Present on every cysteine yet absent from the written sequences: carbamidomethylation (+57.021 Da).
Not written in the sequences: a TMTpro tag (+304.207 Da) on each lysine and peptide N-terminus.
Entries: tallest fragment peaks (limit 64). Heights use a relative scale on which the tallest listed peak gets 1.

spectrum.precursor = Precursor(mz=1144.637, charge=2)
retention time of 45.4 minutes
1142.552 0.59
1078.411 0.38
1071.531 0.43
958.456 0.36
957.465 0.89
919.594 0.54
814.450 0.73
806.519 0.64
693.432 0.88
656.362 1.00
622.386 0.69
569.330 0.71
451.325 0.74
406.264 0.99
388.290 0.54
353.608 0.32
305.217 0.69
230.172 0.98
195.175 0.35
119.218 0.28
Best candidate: TYSWDNAQVILAGNK (prob. 99%)
PTMs: only the fixed ones; Chemical formula: C91[13C]14H164N22[15N]4O30; Theoretical neutral mass: 2287.2458 Da; Explained intensity: 69%; Taxon: Mus musculus; Precursor neutral mass: 2287.259 Da; Stretches of unproven order: W4-D5, Q8-V9, G13-N14
Ions assigned:
1142.552 0.59 = b7
1078.411 0.38 = n/a
1071.531 0.43 = b6
958.456 0.36 = n/a
957.465 0.89 = b5
919.594 0.54 = y6
814.450 0.73 = n/a
806.519 0.64 = y5
693.432 0.88 = y4
656.362 1.00 = b3
622.386 0.69 = y3
569.330 0.71 = b2
451.325 0.74 = y1
406.264 0.99 = b1
388.290 0.54 = n/a
353.608 0.32 = n/a
305.217 0.69 = cleaved tag
230.172 0.98 = n/a
195.175 0.35 = n/a
119.218 0.28 = n/a

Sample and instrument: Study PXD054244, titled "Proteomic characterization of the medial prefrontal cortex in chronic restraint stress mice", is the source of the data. The sample was taken from Mus musculus. Experimental condition: material: medial prefrontal cortex. The proteins were cleaved with trypsin. Mass spectrometer: Orbitrap Fusion Lumos.